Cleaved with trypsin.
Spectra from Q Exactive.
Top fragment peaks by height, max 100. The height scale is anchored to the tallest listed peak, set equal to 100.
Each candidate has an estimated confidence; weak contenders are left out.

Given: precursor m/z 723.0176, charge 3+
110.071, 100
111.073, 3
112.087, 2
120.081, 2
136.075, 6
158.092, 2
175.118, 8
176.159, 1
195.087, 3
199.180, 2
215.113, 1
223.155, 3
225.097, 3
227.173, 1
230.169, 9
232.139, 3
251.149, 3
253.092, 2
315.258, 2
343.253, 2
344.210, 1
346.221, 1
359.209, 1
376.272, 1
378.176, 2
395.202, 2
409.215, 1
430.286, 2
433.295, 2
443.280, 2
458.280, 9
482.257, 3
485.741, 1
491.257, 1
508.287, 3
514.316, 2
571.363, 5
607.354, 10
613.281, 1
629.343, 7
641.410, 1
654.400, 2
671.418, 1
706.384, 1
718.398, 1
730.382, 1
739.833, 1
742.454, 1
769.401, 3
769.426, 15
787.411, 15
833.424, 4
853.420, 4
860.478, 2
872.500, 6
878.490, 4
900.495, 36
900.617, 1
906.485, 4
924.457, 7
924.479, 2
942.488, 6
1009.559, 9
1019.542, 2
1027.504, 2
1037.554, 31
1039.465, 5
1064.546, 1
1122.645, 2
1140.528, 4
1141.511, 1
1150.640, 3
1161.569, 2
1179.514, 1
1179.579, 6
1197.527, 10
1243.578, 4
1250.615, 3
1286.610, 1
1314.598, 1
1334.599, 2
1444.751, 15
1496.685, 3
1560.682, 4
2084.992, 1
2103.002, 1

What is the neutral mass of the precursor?
The value is 2166.031 Da, the product of (m/z − 1.00728) and 3.

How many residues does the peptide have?
17 residues.

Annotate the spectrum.
110.071 H immonium; 769.426 b5-CH4SO; 607.354 y5; 458.280 b2; 230.169 tag ion; 175.118 y1; 924.457 y8; 1179.579 b9-CH4SO; 136.075 Y immonium; 571.363 b3; 833.424 b5; 853.420 y7; 1560.682 b12; 1243.578 b9; 906.485 b6-CH4SO; 1140.528 y10; 1496.685 b12-CH4SO; 195.087 internal HG; 225.097 internal DH-CO; 508.287 y4; 111.073 H immonium isotope; 232.139 y2; 1250.615 b10-CH4SO; 654.400 b4-CH4SO; 158.092 y1-NH3; 395.202 y3; 378.176 y3-NH3; 1334.599 y12; 343.253 b1; 1027.504 b7; 315.258 a1; 112.087 R-NH3 immonium; 430.286 a2; 253.092 internal DH; 718.398 b4; 215.113 y2-NH3; 491.257 y4-NH3; 485.741 b6++; 613.281 b9-H2O++

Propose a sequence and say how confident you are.
1) [TMT6plex]-LDLM[Oxidation]DHGTDAMDVLYGR (confident)

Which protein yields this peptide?
dynamin GTPase (NEMVEDRAFT_v1g191557, A7SN34), residues 226 to 242.

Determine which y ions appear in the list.
y1, y2, y3, y4, y5, y7, y8, y10 and y12.

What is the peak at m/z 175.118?
The peak at m/z 175.118 is assigned to y1, which represents the last residue (R), charge 1+.

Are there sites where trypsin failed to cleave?
Missed sites: 0.